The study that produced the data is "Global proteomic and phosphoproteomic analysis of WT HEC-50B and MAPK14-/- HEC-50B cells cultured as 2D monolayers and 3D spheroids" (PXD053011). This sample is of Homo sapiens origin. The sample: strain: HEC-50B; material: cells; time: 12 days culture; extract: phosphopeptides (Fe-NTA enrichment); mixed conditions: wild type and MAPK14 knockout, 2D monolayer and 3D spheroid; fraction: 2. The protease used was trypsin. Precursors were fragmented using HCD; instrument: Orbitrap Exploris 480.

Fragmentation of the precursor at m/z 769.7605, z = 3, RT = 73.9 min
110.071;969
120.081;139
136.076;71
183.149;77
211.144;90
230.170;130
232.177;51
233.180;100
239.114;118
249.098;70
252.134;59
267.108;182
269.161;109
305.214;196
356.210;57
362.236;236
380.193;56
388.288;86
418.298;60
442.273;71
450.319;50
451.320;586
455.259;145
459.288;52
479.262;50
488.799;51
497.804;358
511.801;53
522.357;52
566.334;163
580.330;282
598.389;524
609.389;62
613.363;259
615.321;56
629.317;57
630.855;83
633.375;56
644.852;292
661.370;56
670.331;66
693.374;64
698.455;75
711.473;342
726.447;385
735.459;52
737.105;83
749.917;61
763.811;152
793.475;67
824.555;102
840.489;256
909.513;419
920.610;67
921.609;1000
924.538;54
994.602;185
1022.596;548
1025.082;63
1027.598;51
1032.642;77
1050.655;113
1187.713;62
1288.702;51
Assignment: (tmtpro)-GPPGLNS(ph)IHEPLLFK(tmtpro)
Match confidence: 0.99
Precursor error: -3.8 ppm
Explained intensity: 75%
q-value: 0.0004
Source protein: Leucine-rich repeat-containing protein 4B (LRRC4B, Q9NT99)
Location: 687-701
Protein's organism: Homo sapiens
Precursor neutral mass: 2306.260 Da
Order taken from the database: P3-G4, S7-I8
What each peak is:
mz,ion
110.071,immonium H
120.081,immonium F
183.149,internal PL-28
211.144,internal PL
239.114,internal HE-28
249.098,internal HE-18
252.134,internal PPG
267.108,internal HE
305.214,intact tag
362.236,b1
380.193,internal IHE
451.320,y1
459.288,b2
479.262,internal PPGLN
580.330,b9-98^2
598.389,y2
613.363,b4
629.317,b9^2
644.852,b10-98^2
693.374,b11-98^2
698.455,a5
711.473,y3
726.447,b5
737.105,parent-98^3
749.917,b12-98^2
824.555,y4
840.489,b6
909.513,b7-98
921.609,y5
924.538,y14-98^2
1022.596,b8-98
1032.642,y6-18
1050.655,y6
1187.713,y7
1288.702,b10-98